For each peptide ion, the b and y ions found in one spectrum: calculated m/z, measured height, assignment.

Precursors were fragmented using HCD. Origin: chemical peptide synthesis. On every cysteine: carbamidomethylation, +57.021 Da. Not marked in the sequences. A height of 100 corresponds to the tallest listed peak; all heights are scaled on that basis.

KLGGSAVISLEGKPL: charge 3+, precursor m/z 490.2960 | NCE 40
• 132.1019 <3> [y1]
• 229.1547 <100> [y2]
• 242.1863 <3> [b2]
• 299.2078 <2> [b3]
• 328.7025 <2> [y6 2+]
• 356.2292 <1> [b4]
• 357.2496 <5> [y3]
• 407.2451 <3> [b9 2+]
• 414.2711 <17> [y4]
• 443.2613 <7> [b5]
• 514.2984 <53> [b6]
• 543.3137 <17> [y5]
• 613.3668 <80> [b7]
• 656.3978 <5> [y6]
• 726.4509 <11> [b8]
• 743.4298 <9> [y7]
• 813.4828 <5> [b9]

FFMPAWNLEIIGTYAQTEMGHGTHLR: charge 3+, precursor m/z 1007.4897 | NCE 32
• 175.1190 <23> [y1]
• 295.1441 <100> [b2]
• 583.3311 <35> [y5]
• 829.8888 <51> [y15 2+]
• 886.4308 <32> [y16 2+]
• 908.4519 <28> [y8]
• 942.9729 <31> [y17 2+]
• 1037.4945 <25> [y9]
• 1064.0363 <26> [y19 2+]
• 1121.0576 <34> [y20 2+]
• 1138.5422 <42> [y10]
• 1249.6074 <18> [b10]
• 1266.6008 <22> [y11]
• 1298.1422 <33> [y23 2+]
• 1337.6379 <34> [y12]
• 1363.6625 <19> [y24 2+]
• 1500.7012 <20> [y13]
• 1658.7704 <59> [y15]
• 1771.8544 <19> [y16]

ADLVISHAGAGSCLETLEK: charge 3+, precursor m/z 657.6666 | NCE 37
• 147.1128 <78> [y1]
• 187.0713 <73> [b2]
• 276.1554 <45> [y2]
• 300.1554 <100> [b3]
• 389.2395 <25> [y3]
• 399.2238 <19> [b4]
• 404.2216 <10> [b8 2+]
• 490.2871 <48> [y4]
• 619.3297 <48> [y5]
• 686.8299 <37> [y13 2+]
• 730.3459 <26> [y14 2+]
• 732.4138 <34> [y6]
• 786.8879 <12> [y15 2+]
• 836.4222 <22> [y16 2+]
• 892.4445 <20> [y7]
• 1036.4979 <25> [y9]
• 1107.5350 <14> [y10]
• 1164.5565 <56> [y11]
• 1235.5936 <53> [y12]

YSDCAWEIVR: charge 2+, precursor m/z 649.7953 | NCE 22
• 175.1190 <27> [y1]
• 251.1026 <52> [b2]
• 274.1874 <29> [y2]
• 366.1296 <19> [b3]
• 387.2714 <30> [y3]
• 467.2342 <9> [y7 2+]
• 516.3140 <60> [y4]
• 524.7477 <28> [y8 2+]
• 526.1602 <16> [b4]
• 568.2637 <17> [y9 2+]
• 597.1973 <27> [b5]
• 702.3933 <100> [y5]
• 773.4304 <65> [y6]
• 783.2767 <16> [b6]
• 912.3193 <10> [b7]
• 933.4611 <40> [y7]
• 1025.4033 <10> [b8]
• 1048.4880 <95> [y8]
• 1124.4717 <12> [b9]
• 1135.5200 <49> [y9]

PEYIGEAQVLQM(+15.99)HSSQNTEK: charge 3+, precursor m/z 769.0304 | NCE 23
• 147.1128 <3> [y1]
• 227.1026 <49> [b2]
• 276.1554 <1> [y2]
• 377.2031 <1> [y3]
• 390.1660 <39> [b3]
• 465.7174 <1> [y8 2+]
• 491.2460 <1> [y4]
• 503.2500 <21> [b4]
• 539.2351 <2> [y9 2+]
• 560.2715 <3> [b5]
• 603.2644 <4> [y10 2+]
• 659.8065 <6> [y11 2+]
• 689.3141 <6> [b6]
• 706.3366 <2> [y6]
• 709.3406 <6> [y12 2+]
• 756.8612 <1> [b13 2+]
• 760.3512 <6> [b7]
• 773.3699 <6> [y13 2+]
• 793.3687 <5> [y7]
• 800.3772 <1> [b14 2+]
• 808.8885 <17> [y14 2+]
• 873.4098 <11> [y15 2+]
• 888.4098 <4> [b8]
• 901.9205 <100> [y16 2+]
• 930.4276 <5> [y8]
• 958.4625 <36> [y17 2+]
• 987.4782 <5> [b9]
• 1039.9943 <73> [y18 2+]
• 1077.4629 <3> [y9]
• 1079.9891 <1> [b19 2+]
• 1100.5623 <1> [b10]
• 1104.5155 <14> [y19 2+]
• 1205.5215 <3> [y10]
• 1318.6056 <2> [y11]

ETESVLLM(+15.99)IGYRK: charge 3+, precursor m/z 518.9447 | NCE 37
• 147.1128 <9> [y1]
• 231.0975 <14> [b2]
• 262.1530 <3> [y4 2+]
• 303.2139 <9> [y2]
• 318.6950 <4> [y5 2+]
• 392.2127 <31> [y6 2+]
• 448.7548 <41> [y7 2+]
• 466.2773 <12> [y3]
• 505.2968 <41> [y8 2+]
• 523.2987 <100> [y4]
• 554.8310 <10> [y9 2+]
• 598.3470 <11> [y10 2+]
• 636.3828 <94> [y5]
• 659.3246 <1> [b6]
• 783.4182 <69> [y6]
• 896.5023 <41> [y7]
• 1009.5863 <19> [y8]
• 1108.6547 <1> [y9]

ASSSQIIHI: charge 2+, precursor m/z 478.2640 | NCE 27
• 132.1019 <22> [y1]
• 159.0764 <51> [b2]
• 269.1608 <79> [y2]
• 355.7134 <12> [y6 2+]
• 382.2449 <44> [y3]
• 399.2294 <8> [y7 2+]
• 442.7455 <19> [y8 2+]
• 495.3289 <52> [y4]
• 623.3875 <41> [y5]
• 710.4196 <64> [y6]
• 797.4516 <100> [y7]
• 884.4836 <26> [y8]

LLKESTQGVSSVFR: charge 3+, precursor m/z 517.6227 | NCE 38
• 175.1190 <22> [y1]
• 227.1754 <9> [b2]
• 322.1874 <14> [y2]
• 355.2704 <1> [b3]
• 421.2558 <13> [y3]
• 429.2400 <2> [b8 2+]
• 484.3130 <7> [b4]
• 508.2878 <27> [y4]
• 571.3450 <4> [b5]
• 595.3198 <100> [y5]
• 662.8464 <5> [y12 2+]
• 672.3926 <2> [b6]
• 694.3882 <11> [y6]
• 751.4097 <37> [y7]
• 857.4727 <7> [b8]
• 879.4683 <3> [y8]
• 980.5160 <2> [y9]
• 1067.5480 <4> [y10]
• 1196.5906 <4> [y11]

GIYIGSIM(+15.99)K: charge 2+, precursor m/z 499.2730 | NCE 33
• 147.1128 <13> [y1]
• 171.1128 <17> [b2]
• 294.1482 <31> [y2]
• 332.6885 <2> [y6 2+]
• 334.1761 <29> [b3]
• 407.2323 <7> [y3]
• 494.2643 <9> [y4]
• 551.2858 <100> [y5]
• 664.3698 <41> [y6]
• 827.4332 <37> [y7]